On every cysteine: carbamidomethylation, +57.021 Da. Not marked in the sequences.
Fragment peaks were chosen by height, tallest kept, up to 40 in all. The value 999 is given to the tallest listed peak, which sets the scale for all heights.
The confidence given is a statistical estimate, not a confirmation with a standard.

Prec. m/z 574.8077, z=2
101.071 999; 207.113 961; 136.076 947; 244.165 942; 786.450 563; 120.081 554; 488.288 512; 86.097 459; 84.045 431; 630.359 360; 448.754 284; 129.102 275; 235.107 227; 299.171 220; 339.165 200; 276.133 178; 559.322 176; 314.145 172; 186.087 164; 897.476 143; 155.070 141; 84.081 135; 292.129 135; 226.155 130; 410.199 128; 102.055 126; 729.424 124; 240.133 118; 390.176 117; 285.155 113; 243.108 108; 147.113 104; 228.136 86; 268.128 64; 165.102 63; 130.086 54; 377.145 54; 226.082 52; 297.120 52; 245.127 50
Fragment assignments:
imm Q-17: 84.045
imm K-17: 84.081
imm Q: 101.071
imm F: 120.081
y1-18: 129.102
y1-17: 130.086
imm Y: 136.076
y1: 147.113
internal QG: 186.087
a2: 207.113
y2-18: 226.155
internal GVA: 228.136
b2: 235.107
internal AAP: 240.133
y2: 244.165
internal PF: 245.127
internal QGV: 285.155
internal YQ: 292.129
internal GVAA: 299.171
y4: 488.288
y5: 559.322
y6: 630.359
y7: 729.424
y8: 786.450
y9-17: 897.476
Call: AYQGVAAPFPK
Confidence: very high
PTMs: none | Formula: C55H81N13O14 | Theoretical neutral mass: 1147.6026 Da | Precursor error: -1.5 ppm | Protein's organism: Homo sapiens

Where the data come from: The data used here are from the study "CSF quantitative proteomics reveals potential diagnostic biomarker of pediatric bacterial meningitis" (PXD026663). The biological source of the sample is Homo sapiens. Conditions of this sample: material: cerebrospinal fluid. The digesting enzyme was trypsin. Source instrument: Q Exactive. The software merged each recognised isotope cluster into one peak at charge 1.